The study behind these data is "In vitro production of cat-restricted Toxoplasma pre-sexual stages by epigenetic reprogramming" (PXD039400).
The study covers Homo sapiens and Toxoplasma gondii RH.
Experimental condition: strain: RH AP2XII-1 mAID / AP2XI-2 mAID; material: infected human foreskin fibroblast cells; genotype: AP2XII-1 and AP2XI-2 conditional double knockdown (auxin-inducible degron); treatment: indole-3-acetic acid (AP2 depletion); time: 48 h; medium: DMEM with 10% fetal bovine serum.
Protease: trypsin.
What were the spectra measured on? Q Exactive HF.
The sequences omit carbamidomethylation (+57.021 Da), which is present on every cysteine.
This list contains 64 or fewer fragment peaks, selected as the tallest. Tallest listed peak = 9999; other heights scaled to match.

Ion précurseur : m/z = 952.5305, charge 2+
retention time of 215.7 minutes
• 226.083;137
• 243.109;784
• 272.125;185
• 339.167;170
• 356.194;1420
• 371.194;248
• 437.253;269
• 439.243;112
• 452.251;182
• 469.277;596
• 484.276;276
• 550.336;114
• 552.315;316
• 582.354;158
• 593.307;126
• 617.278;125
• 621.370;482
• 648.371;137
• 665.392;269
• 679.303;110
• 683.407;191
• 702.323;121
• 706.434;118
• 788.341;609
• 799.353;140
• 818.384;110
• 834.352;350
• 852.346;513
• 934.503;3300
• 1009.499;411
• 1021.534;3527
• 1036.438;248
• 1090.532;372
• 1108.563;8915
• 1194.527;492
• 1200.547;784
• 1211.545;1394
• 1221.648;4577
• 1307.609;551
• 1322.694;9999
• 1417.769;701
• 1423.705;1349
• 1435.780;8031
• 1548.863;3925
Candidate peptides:
1) NQLLLTLSSPSEAIYVR: 99%
Chemical formula: C85H142N22O27; Calculated monoisotopic mass: 1903.0415 Da; Mass error: +2.6 ppm; Explained intensity: 84%; Bond coverage: 11 of 16; Precursor neutral mass: 1903.046 Da; Order taken from the database: N1-Q2, P10-E12, Y15-R17
Fragment assignments:
ion	m/z
b_2-NH3	226.083
b_2	243.109
SSP internal	272.125
b_3-NH3	339.167
b_3	356.194
y_3	437.253
b_4-NH3	452.251
b_4	469.277
y_4	550.336
y_5	621.370
b_6-H2O	665.392
b_6	683.407
y_8	934.503
y_9	1021.534
y_10	1108.563
y_11	1221.648
y_12	1322.694
y_13-H2O	1417.769
y_13	1435.780
y_14	1548.863